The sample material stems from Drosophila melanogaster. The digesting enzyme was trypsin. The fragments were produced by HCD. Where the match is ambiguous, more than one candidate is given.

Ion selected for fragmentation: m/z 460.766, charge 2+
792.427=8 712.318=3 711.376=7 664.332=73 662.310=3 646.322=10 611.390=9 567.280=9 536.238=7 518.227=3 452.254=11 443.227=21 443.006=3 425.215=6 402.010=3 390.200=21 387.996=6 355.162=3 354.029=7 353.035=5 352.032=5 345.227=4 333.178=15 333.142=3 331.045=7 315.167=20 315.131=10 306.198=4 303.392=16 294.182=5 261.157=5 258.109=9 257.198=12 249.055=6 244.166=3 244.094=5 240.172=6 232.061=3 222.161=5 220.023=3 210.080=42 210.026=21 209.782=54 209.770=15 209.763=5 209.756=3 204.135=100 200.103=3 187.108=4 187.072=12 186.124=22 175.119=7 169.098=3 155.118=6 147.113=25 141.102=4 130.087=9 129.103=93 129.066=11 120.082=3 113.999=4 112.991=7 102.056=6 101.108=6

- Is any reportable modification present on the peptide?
  Yes (deamidation on N4).

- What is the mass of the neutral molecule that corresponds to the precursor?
  Subtract 1.00728 from the m/z and multiply the result by 2: 919.517 Da.

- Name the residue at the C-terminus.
  K, lysine.

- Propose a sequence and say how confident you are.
  KKPN[Deamidated]GTFK [0.99]

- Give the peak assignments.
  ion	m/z
a1	101.108
immonium F	120.082
y1-H2O	129.103
y1-NH3	130.087
y1	147.113
b2-NH3	240.172
b2	257.198
y2	294.182
y4	452.254
internal-PN[Deamidated]GTF	518.227
y5	567.280
y6-H2O	646.322
y6	664.332
y7	792.427

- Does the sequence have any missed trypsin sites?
  Yes; the enzyme missed 1, after K1.

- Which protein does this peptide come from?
  Su(P) protein (mPges2, O77287), residues 55 to 62.

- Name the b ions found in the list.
  b2.

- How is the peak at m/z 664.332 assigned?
  The m/z 664.332 peak is y6, meaning the last 6 residues (PNGTFK), charge 1+.